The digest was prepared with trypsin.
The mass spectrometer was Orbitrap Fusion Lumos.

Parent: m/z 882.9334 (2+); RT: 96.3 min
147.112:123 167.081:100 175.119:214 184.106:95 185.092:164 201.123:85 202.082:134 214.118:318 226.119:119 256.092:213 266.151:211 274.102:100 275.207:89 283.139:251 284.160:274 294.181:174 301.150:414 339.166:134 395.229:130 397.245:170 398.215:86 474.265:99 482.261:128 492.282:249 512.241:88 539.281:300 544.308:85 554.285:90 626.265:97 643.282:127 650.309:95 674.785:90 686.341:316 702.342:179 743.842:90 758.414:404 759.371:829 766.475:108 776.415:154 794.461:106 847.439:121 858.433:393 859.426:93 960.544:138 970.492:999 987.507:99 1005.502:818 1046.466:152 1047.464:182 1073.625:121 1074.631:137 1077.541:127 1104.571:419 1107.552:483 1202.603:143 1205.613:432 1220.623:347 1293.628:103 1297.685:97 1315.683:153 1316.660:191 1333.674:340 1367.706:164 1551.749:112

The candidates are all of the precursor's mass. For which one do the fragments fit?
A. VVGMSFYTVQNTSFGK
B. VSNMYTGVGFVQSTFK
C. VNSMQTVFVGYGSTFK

The answer is C.

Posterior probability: 0.99
Marked peaks: 759.371 is y7, 1005.502 is y9, 1205.613 is y11, 1104.571 is y10, 301.150 is b3, 858.433 is y8, 1333.674 is y12, 214.118 is b2, 539.281 is y5, 283.139 is b3-H2O, 1316.660 is y12-NH3, 702.342 is y6, 294.181 is y2, 202.082 is int. NS, 395.229 is y3, 482.261 is y4, 643.282 is b6-H2O, 147.112 is y1, 1551.749 is y14, 201.123 is int. TV